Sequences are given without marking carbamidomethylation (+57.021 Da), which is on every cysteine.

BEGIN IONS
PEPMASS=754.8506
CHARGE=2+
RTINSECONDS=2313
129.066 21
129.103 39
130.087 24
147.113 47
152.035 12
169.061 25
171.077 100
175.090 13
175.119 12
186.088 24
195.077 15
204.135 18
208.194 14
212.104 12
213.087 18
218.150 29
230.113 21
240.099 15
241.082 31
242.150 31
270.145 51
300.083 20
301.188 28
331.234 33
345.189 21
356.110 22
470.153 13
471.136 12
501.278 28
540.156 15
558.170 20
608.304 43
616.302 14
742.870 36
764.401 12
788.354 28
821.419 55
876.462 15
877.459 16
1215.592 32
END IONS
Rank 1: QEDDSLGSCSVLAK
Confidence in the match: 90%
PTMs: only the fixed ones
Explained intensity: 36%
Source protein: Ankyrin 2 (ANK2, A0ABI7Y0V4)
Protein's organism: Felis catus
Observed mass: 1507.687 Da
Peak assignments: 147.113 = y1, 218.150 = y2, 331.234 = y3, 764.401 = y7, 821.419 = y8, 129.103 = y1-H2O, 130.087 = y1-NH3, 240.099 = b2-H2O, 241.082 = b2-NH3, 356.110 = b3-NH3, 470.153 = b4-H2O, 471.136 = b4-NH3, 558.170 = b5-NH3, 230.113 = a2

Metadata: The sample was taken from Felis catus. Sample details: material: brain tissue; health: healthy. Cleaved with trypsin. Instrument: Q Exactive HF; fragmentation: HCD.